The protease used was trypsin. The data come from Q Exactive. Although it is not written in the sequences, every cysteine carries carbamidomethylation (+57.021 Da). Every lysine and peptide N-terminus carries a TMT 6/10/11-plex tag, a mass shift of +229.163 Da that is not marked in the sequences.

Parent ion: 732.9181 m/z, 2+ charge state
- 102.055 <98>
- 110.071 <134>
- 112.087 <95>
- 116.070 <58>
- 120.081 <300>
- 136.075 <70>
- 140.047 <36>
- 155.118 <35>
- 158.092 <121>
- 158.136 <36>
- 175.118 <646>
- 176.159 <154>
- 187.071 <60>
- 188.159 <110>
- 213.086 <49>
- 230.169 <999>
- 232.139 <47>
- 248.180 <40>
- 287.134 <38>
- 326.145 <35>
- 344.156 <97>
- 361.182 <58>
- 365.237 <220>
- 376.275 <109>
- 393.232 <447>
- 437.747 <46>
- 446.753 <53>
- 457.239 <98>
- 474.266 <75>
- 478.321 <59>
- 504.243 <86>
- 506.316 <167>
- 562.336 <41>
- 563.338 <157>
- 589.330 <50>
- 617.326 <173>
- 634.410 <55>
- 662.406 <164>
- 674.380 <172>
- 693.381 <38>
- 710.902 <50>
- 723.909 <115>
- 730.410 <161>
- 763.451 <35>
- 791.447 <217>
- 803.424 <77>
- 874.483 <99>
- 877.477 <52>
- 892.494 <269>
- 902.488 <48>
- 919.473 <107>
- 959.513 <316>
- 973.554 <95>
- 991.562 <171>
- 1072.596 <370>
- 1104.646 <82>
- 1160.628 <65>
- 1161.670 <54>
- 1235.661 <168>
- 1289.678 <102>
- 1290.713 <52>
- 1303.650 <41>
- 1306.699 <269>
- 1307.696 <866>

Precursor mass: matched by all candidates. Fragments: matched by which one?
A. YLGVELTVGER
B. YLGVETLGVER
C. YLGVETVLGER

C, which is YLGVETVLGER.

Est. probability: 99%
Ions assigned: 175.118 is y1 +R, 361.182 is y3 +GE, 474.266 is y4 +L, 674.380 is y6 +TV, 803.424 is y7 +E, 902.488 is y8 +V, 959.513 is y9 +G, 1072.596 is y10 +L, 393.232 is b1 +Y, 506.316 is b2 +L, 563.338 is b3 +G, 662.406 is b4 +V, 791.447 is b5 +E, 892.494 is b6 +T, 991.562 is b7 +V, 1104.646 is b8 +L, 1161.670 is b9 +G, 1290.713 is b10 +E, 158.092 is y1-NH3, 287.134 is y2-NH3, 344.156 is y3-NH3, 457.239 is y4-NH3, 874.483 is b6-H2O, 973.554 is b7-H2O, 365.237 is a1, 478.321 is a2, 634.410 is a4, 763.451 is a5, 723.909 is p-H2O++, 187.071 is internal GE, 102.055 is immonium E, 112.087 is immonium R-NH3, 136.075 is immonium Y, 230.169 is whole tag